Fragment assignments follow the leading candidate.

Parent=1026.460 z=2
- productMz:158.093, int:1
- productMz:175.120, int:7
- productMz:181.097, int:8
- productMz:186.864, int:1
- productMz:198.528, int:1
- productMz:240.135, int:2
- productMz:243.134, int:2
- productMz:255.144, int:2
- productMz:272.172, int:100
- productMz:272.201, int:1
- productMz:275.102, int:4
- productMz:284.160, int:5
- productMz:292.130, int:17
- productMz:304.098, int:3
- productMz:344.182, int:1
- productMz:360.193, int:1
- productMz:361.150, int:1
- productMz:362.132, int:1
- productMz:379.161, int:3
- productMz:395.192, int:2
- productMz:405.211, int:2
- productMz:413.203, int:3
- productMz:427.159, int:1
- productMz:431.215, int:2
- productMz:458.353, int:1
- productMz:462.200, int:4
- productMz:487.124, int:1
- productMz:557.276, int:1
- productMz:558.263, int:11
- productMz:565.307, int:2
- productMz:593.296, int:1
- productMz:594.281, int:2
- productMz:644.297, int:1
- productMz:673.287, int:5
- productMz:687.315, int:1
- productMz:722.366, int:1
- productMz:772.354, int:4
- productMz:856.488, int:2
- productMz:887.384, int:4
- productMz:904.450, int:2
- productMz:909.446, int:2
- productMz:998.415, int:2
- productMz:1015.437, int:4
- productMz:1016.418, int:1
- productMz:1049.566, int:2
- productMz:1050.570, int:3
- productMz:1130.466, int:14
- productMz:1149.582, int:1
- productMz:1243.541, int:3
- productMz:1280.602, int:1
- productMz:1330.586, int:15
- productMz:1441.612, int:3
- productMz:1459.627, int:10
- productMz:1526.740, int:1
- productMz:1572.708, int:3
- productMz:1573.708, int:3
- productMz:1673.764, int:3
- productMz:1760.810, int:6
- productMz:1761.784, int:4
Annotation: y1+ +R at 175.120; y2+ +P at 272.172; y6+ at 558.263; y7+ +D at 673.287; y8+ +V at 772.354; y9+ +D at 887.384; y10+ +Q at 1015.437; y11+ +D at 1130.466; y12+ +I at 1243.541; y13+ +S at 1330.586; y14+ +E at 1459.627; y15+ +L at 1572.708; y16+ +T at 1673.764; y17+ +S at 1760.810; b2+ +YQ at 292.130; b3+ +S at 379.161; b5+ +TL at 593.296; y1-NH3+ at 158.093; y2-NH3+ at 255.144; y10-NH3+ at 998.415; y14-H2O+ at 1441.612; b2-NH3+ at 275.102; b3-H2O+ at 361.150; b3-NH3+ at 362.132; b4-H2O+ at 462.200; b8-H2O+ at 904.450; internal LE at 243.134; internal TLE at 344.182; internal STLE at 431.215; y15+ 13C at 1573.708
Putative IDs:
#1 YQSTLESIDQDVDGGGDPR | firm, 99%
Modified residues: none
Elemental formula: C84H130N24O36
Calculated mass: 2050.9080 Da
Backbone bonds with an ion: 14 of 18
Precursor neutral mass: 2050.905 Da

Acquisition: Taxonomy: Maribacter sp. MAR_2009_72. Sample details: strain: MAR_2009_72 (DSM 29384); material: cells; medium: HaHa_100V with 0.3 g/L casamino acids; treatment: galactose; dose: 2 g/L; time: harvest at OD600 0.25. The protease used was trypsin. Measured on Q Exactive HF (HCD).